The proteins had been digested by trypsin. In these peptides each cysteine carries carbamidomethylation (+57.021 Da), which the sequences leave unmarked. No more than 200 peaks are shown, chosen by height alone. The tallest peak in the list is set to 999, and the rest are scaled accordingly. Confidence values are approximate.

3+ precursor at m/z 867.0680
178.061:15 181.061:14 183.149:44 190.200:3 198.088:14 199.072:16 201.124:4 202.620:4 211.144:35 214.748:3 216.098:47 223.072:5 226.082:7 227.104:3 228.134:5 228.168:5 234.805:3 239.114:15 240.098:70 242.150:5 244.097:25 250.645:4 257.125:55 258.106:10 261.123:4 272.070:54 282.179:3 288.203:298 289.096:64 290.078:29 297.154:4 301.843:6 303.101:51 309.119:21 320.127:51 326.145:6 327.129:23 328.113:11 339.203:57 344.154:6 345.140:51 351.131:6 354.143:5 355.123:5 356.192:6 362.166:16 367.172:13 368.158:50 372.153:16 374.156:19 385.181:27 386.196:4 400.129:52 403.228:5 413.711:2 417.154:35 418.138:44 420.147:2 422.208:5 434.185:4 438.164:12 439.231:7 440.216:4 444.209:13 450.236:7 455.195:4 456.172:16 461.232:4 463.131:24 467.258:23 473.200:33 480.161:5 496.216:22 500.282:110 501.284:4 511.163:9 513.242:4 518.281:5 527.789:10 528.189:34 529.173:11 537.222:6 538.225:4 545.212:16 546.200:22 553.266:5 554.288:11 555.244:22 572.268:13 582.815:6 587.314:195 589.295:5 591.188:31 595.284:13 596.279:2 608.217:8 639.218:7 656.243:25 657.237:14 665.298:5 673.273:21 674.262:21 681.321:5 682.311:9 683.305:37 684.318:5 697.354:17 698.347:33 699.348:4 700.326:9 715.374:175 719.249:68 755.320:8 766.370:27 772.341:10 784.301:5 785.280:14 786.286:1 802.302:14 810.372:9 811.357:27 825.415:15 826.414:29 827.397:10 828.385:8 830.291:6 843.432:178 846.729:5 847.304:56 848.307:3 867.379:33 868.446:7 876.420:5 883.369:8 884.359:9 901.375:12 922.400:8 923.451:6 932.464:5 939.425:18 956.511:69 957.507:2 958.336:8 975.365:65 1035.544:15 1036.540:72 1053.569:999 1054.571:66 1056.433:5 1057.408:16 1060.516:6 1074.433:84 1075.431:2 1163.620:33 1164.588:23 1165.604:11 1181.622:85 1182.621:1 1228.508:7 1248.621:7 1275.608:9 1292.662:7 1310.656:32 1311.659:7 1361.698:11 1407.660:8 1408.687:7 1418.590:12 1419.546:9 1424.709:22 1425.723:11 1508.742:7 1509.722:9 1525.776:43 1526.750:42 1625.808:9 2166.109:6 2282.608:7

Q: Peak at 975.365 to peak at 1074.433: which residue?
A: A gap of 99.068 fits valine (V), residue mass 99.068.

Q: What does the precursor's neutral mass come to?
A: 2598.182 Da, i.e. (m/z − 1.00728) × 3.

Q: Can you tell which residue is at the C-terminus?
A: R, that is, arginine.

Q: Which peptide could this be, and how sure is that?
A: [Acetyl]-MECQQQQVTNEQPLQQSPDLR
Probability: 99%

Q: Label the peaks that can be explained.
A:
ion	m/z
internal PL-28	183.15
internal TN-18	198.09
internal VT	201.12
internal PL	211.14
internal TN	216.10
internal QV	228.13
internal EQ-18	240.10
internal LQ	242.15
y4^2	250.65
internal QQ	257.13
internal EQ	258.11
internal EC-18	272.07
y2	288.20
internal CQ	289.10
internal EC	290.08
b2	303.10
internal QQS-18	326.15
internal TNE-18	327.13
internal QPL	339.20
internal QQS	344.15
internal TNE	345.14
internal NEQ-18	354.14
internal QQV	356.19
internal NEQ	372.15
internal QQQ	385.18
internal ECQ-18	400.13
y3	403.23
y7-17^2	413.71
internal CQQ	417.15
internal ECQ	418.14
internal VTNE	444.21
b3	463.13
internal QPLQ	467.26
internal TNEQ	473.20
y4	500.28
y4 iso1	501.28
internal QQQQ	513.24
y9-18^2	518.28
internal CQQQ	545.21
internal ECQQ	546.20
y5	587.31
b4	591.19
y6-17	698.35
y6-17 iso1	699.35
y6	715.37
b5	719.25
y19^3	766.37
y7-18	825.42
y7	843.43
b6	847.30
b6 iso1	848.31
y16-17^2	932.46
y8	956.51
y8 iso1	957.51
b7-17	958.34
b7	975.37
y9-17	1036.54
y9	1053.57
y9 iso1	1054.57
b8-18	1056.43
b8-17	1057.41
y18-17^2	1060.52
b8	1074.43
b8 iso1	1075.43
y10-18	1163.62
y10-17	1164.59
y10	1181.62
y10 iso1	1182.62
y11-18	1292.66
y11	1310.66
y11 iso1	1311.66
y12	1424.71
y12 iso1	1425.72
y13-17	1508.74